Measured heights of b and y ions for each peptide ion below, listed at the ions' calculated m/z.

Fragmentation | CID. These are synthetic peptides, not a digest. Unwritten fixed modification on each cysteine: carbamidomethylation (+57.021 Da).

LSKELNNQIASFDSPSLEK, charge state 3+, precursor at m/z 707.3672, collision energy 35
276.155 3 y2
329.218 4 b3
330.682 1 y6 2+
389.239 2 y3
400.219 2 b7 2+
458.261 3 b4
461.729 5 y8 2+
464.248 22 b8 2+
476.271 2 y4
505.245 13 y9 2+
520.790 34 b9 2+
540.764 18 y10 2+
556.309 43 b10 2+
571.345 9 b5
573.324 27 y5
597.306 8 y11 2+
599.825 22 b11 2+
660.356 39 y6
661.335 18 y12 2+
673.359 27 b12 2+
685.388 12 b6
718.357 4 y13 2+
730.873 35 b13 2+
774.389 17 b14 2+
775.383 100 y7
799.431 7 b7
822.915 2 b15 2+
866.431 3 b16 2+
896.442 7 y16 2+
922.452 43 y8
927.489 23 b8
960.489 7 y17 2+
987.494 17 b18 2+
1004.005 2 y18 2+
1009.484 99 y9
1040.573 19 b9
1080.521 96 y10
1111.611 12 b10
1193.605 7 y11
1198.643 3 b11

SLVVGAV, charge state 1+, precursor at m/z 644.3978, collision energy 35
201.123 3 b2
300.192 14 b3
345.213 21 y4
399.260 27 b4
444.282 7 y5
456.282 13 b5
527.319 100 b6

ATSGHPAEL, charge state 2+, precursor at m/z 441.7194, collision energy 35
132.102 5 y1
173.092 26 b2
260.124 4 b3
261.145 6 y2
276.132 2 b6 2+
312.161 1 y6 2+
332.182 3 y3
355.677 11 y7 2+
376.172 28 b8 2+
406.201 24 y8 2+
429.234 18 y4
454.204 10 b5
551.257 4 b6
566.293 2 y5
622.294 16 b7
623.315 17 y6
710.347 100 y7
751.337 32 b8
811.394 3 y8

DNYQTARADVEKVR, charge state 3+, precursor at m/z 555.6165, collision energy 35
175.119 8 y1
201.645 2 y3 2+
230.077 14 b2
274.187 3 y2
315.700 17 y5 2+
373.214 2 y6 2+
393.140 7 b3
402.282 8 y3
408.732 3 y7 2+
425.196 3 b7 2+
460.715 2 b8 2+
486.783 13 y8 2+
518.228 7 b9 2+
521.199 12 b4
522.301 23 y9 2+
531.325 14 y4
567.762 2 b10 2+
572.825 76 y10 2+
622.247 2 b5
630.393 9 y5
632.284 3 b11 2+
636.855 53 y11 2+
693.284 1 b6
696.331 4 b12 2+
718.386 100 y12 2+
745.420 12 y6
775.408 2 y13 2+
816.457 4 y7
1035.449 5 b9

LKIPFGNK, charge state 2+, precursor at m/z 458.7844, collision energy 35
147.113 3 y1
233.126 3 y4 2+
242.186 44 b2
300.199 19 b5 2+
338.195 6 y6 2+
355.270 44 b3
402.242 11 y7 2+
562.298 100 y5
656.413 3 b6
675.382 78 y6
770.456 6 b7

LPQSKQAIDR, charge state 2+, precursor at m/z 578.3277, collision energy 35
175.119 6 y1
473.259 12 y8 2+
474.267 9 y4
521.786 100 y9 2+
554.330 9 b5
602.326 19 y5
730.421 6 y6
753.425 3 b7
817.453 22 y7
945.511 12 y8
981.536 16 b9

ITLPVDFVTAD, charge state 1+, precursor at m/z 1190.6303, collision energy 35
425.276 4 b4
524.344 4 b5
552.266 2 y5
639.371 11 b6
667.293 6 y6
786.440 15 b7
863.415 100 y8
885.508 41 b8
976.499 50 y9
986.556 20 b9
1057.593 57 b10

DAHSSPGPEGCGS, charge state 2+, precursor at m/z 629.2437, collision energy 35
323.102 1 y3
324.130 4 b3
380.123 7 y4
411.162 3 b4
439.686 6 b9 2+
468.196 3 b10 2+
498.194 31 b5
509.166 4 y5
536.212 4 y11 2+
548.212 100 b11 2+
571.730 10 y12 2+
576.722 71 b12 2+
595.247 6 b6
606.219 18 y6
652.269 7 b7
663.240 6 y7
749.321 3 b8
760.293 63 y8
847.325 7 y9
878.364 21 b9
934.357 3 y10
935.385 7 b10
1095.416 4 b11